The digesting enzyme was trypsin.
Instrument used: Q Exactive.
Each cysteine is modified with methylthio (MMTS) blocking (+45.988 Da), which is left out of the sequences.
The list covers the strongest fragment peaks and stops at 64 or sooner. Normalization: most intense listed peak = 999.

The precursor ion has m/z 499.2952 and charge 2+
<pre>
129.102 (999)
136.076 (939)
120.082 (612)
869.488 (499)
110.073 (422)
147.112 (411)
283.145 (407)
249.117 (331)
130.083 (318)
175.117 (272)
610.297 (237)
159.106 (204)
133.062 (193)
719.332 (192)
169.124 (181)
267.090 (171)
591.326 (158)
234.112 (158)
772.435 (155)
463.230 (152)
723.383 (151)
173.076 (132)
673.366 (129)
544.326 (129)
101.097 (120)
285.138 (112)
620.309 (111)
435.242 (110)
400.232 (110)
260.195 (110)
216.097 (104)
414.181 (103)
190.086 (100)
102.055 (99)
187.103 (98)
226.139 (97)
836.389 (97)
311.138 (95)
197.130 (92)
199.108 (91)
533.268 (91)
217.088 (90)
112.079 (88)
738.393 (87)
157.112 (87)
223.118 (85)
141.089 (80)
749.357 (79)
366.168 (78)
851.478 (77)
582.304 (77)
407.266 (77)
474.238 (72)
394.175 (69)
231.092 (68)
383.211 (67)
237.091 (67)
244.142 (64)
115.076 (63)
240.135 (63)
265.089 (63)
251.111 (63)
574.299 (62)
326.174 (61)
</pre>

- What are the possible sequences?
  KPVEHFLK
Confidence: 0.99
Could also be: none found

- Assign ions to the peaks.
  imm(E) (102.055) | imm(H) (110.073) | imm(F) (120.082) | y1-H2O (129.102) | y1 (147.112) | y2 (260.195) | y3 (407.266) | int(EHF) (414.181) | int(PVEH) (463.230) | y4 (544.326) | b5-NH3 (574.299) | b5 (591.326) | int(PVEHF) (610.297) | y5 (673.366) | int(PVEHFL) (723.383) | b6 (738.393) | y6 (772.435) | b7 (851.478) | y7 (869.488)

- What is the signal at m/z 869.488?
  The signal at m/z 869.488 is annotated y7: the last 7 residues (PVEHFLK), charge 1+.

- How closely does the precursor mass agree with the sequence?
  From the calculated m/z, 499.2951, an error of +0.2 ppm follows.

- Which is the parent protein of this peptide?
  Inactive zinc metalloprotease alpha (KY290_011414, A0ABQ7W0K0), residues 451 to 458 (other genes whose proteins hold it: 1).